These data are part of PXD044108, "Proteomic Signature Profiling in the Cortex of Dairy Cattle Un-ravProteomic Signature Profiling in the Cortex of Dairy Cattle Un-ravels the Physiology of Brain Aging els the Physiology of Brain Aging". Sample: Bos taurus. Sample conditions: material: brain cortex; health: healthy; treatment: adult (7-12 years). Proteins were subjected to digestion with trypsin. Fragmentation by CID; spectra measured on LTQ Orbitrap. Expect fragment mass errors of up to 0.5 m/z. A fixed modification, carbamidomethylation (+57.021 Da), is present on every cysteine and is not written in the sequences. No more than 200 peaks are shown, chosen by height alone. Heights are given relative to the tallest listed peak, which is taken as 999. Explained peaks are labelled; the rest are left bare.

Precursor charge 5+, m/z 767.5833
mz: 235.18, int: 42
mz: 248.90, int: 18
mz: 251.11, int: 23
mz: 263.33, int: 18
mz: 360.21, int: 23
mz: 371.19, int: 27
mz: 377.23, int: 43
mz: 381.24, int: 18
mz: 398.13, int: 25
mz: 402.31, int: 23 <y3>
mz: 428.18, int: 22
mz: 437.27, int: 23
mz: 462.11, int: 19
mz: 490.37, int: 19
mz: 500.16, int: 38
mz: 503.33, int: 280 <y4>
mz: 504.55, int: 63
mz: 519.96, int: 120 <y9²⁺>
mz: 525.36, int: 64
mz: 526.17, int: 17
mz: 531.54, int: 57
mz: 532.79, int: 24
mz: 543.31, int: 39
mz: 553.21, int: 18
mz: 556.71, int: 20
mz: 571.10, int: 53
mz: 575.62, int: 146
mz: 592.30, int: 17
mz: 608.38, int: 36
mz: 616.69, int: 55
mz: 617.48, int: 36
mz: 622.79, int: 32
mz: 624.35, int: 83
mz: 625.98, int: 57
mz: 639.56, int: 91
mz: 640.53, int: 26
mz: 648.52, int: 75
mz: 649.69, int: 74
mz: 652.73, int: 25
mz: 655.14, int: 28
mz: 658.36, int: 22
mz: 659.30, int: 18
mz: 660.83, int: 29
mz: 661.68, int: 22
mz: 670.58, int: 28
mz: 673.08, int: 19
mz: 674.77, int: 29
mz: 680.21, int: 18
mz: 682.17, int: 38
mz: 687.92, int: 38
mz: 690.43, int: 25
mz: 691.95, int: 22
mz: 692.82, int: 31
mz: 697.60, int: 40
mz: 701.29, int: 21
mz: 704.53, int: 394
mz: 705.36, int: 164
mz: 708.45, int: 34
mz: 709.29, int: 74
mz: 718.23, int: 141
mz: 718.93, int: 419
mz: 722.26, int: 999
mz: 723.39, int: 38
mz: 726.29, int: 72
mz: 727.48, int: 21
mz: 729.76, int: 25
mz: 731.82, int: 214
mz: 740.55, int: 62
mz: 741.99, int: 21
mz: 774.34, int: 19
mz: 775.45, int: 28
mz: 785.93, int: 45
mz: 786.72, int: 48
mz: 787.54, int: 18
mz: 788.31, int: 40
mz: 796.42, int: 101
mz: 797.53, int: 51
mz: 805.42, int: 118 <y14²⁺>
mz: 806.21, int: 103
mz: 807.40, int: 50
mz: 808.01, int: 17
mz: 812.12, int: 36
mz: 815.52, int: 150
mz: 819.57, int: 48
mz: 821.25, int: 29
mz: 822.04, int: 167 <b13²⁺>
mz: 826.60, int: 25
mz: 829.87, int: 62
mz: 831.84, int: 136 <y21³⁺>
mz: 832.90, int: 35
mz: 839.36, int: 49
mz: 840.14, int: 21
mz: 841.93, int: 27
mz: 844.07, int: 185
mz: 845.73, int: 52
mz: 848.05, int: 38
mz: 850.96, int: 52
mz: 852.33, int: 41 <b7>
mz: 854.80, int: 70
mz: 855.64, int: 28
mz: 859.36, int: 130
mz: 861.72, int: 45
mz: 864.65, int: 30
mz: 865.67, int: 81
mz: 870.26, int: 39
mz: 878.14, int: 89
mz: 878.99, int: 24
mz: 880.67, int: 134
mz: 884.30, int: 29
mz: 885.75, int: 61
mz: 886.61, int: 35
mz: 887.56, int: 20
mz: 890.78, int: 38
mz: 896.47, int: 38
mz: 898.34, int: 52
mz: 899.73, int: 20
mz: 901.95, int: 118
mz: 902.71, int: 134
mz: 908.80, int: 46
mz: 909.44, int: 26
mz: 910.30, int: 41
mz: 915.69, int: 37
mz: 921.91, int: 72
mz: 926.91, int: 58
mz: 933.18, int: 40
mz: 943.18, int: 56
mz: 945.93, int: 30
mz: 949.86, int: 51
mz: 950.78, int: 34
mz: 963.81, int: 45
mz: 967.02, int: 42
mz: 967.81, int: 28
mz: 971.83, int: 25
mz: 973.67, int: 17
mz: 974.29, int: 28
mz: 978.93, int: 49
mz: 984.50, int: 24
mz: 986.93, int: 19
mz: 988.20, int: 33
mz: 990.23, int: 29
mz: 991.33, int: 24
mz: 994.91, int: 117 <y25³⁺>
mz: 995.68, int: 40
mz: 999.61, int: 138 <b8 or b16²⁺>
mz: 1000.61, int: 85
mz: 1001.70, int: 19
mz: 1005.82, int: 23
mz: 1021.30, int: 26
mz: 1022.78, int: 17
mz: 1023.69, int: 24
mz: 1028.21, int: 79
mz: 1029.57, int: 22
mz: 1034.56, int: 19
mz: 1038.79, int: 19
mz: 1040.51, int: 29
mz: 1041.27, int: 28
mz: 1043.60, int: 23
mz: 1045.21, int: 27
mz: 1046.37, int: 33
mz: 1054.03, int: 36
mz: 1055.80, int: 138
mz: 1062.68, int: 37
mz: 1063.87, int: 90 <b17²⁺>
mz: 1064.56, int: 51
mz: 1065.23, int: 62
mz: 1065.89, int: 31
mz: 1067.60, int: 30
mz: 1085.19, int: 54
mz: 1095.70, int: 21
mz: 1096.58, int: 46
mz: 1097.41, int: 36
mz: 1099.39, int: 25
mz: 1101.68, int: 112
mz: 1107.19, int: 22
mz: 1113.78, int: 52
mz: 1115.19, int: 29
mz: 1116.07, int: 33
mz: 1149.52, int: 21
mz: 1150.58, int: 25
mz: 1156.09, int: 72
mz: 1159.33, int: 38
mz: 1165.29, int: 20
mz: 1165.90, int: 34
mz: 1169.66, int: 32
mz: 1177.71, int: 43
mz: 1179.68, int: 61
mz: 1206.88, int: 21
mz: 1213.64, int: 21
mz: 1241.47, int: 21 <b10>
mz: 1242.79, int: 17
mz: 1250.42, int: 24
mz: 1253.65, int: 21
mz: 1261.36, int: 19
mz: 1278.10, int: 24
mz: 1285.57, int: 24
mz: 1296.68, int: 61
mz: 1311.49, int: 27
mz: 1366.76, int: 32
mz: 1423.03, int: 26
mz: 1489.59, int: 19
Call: NDPHLCDFIETHYLNEQVEAIKELGDHITNLR
Chance of being right: 90%
Modified residues: only the fixed ones
Monoisotopic mass: 3832.8479 Da
Error: +8.4 ppm
Matched intensity: 11%
Bonds covered: 9 of 31
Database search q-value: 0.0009
Precursor neutral mass: 3832.880 Da
Order not fixed by the main ion series: N1-D7, F8-E10, H12-Y13, L14-Q17, E19-E23, L24-I28, N30-R32